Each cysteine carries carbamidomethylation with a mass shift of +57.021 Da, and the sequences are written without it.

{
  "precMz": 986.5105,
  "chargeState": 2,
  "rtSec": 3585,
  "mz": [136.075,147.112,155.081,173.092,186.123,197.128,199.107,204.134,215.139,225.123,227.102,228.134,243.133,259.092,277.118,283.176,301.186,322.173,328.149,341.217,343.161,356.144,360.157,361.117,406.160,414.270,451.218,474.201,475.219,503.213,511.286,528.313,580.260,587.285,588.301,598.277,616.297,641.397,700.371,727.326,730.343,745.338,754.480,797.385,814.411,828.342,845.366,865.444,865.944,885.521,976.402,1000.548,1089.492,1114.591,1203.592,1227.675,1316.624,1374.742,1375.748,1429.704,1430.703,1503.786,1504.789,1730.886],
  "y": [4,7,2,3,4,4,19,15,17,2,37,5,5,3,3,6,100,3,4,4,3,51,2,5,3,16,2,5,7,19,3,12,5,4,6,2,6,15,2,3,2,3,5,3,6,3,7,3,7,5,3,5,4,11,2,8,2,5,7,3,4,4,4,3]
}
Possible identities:
- ELPEEFLNDMILNLPGK (confident)
Calculated monoisotopic mass: 1971.0023 Da
Mass error: +2.1 ppm
Protein: Citrate synthase (Cthe_3027, A3DJU4)
Location: 128-144
Protein's organism: Acetivibrio thermocellus
Neutral mass: 1971.006 Da
Labelled peaks:
147.112,y1
155.081,int PG
186.123,y2-18
199.107,int PE-28
204.134,y2
215.139,a2
225.123,b2-18
227.102,int PE
228.134,int LN
243.133,b2
259.092,int EE
277.118,int EF
283.176,y3-18
301.186,y3
322.173,b3-18
341.217,int ILN
343.161,int LND
356.144,int PEE
360.157,int DMI
361.117,int NDM
406.160,int EEF
414.270,y4
451.218,b4-18
474.201,int LNDM
503.213,int PEEF
511.286,y5-17
528.313,y5
580.260,b5-18
598.277,b5
616.297,int PEEFL
641.397,y6
727.326,b6-18
730.343,int PEEFLN
745.338,b6
754.480,y7
865.444,y15^2
885.521,y8
1000.548,y9
1114.591,y10
1227.675,y11
1374.742,y12
1375.748,y12+i
1503.786,y13
1504.789,y13+i

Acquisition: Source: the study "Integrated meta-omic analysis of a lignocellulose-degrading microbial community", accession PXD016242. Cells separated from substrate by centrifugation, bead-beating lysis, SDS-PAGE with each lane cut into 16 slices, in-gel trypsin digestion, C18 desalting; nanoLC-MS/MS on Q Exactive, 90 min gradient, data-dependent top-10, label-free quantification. Conditions of this sample: organism: SEM1b microbial consortium (Ruminiclostridium thermocellum, Coprothermobacter proteolyticus, Methanothermobacter thermautotrophicus and others); material: cells from culture; medium: spruce cellulose medium; time: 18 h. Proteins were proteolysed with trypsin. Measured on Q Exactive (HCD).